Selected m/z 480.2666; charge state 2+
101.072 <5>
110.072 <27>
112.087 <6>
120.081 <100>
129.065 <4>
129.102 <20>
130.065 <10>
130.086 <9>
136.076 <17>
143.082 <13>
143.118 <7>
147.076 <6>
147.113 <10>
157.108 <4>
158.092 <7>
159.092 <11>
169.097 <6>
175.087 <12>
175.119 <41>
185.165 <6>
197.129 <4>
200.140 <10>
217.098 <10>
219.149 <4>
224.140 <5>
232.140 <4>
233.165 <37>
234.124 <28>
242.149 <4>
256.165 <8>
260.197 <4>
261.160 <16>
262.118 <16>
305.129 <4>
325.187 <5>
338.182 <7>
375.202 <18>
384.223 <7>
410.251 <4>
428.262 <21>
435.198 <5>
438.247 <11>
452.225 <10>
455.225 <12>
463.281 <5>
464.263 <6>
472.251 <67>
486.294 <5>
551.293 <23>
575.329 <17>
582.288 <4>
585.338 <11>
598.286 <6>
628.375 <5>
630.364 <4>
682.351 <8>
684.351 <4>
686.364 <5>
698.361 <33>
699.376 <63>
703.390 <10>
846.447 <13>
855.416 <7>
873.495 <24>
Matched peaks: [(175.119, "y1"), (472.251, "y4"), (699.376, "y6"), (846.447, "y7"), (261.160, "b2"), (375.202, "b3"), (585.338, "b5"), (157.108, "y1-H2O"), (158.092, "y1-NH3"), (455.225, "y4-NH3"), (682.351, "y6-NH3"), (233.165, "a2"), (169.097, "int PA"), (234.124, "int FN-CO"), (262.118, "int FN"), (325.187, "int NIP"), (112.087, "imm. R-NH3"), (120.081, "imm. F")]
First choice: LFNIPAER
Probability: 90%
Other contenders: n/a
Modified residues: none; Molecular formula: C44H70N12O12; Monoisotopic mass: 958.5236 Da; Mass error: -5.2 ppm; Explained intensity: 51%; Bond coverage: 6 of 7; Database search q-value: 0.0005; Taxon: Homo sapiens; Observed mass: 958.519 Da; Order taken from the database: A6-E7

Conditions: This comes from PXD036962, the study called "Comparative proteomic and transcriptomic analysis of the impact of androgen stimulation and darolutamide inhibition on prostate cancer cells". Species: Homo sapiens. The sample: strain: VCaP; material: prostate cancer cell line. The digestion used trypsin. The mass spectrometer used was Q Exactive Plus, with HCD as the fragmentation method.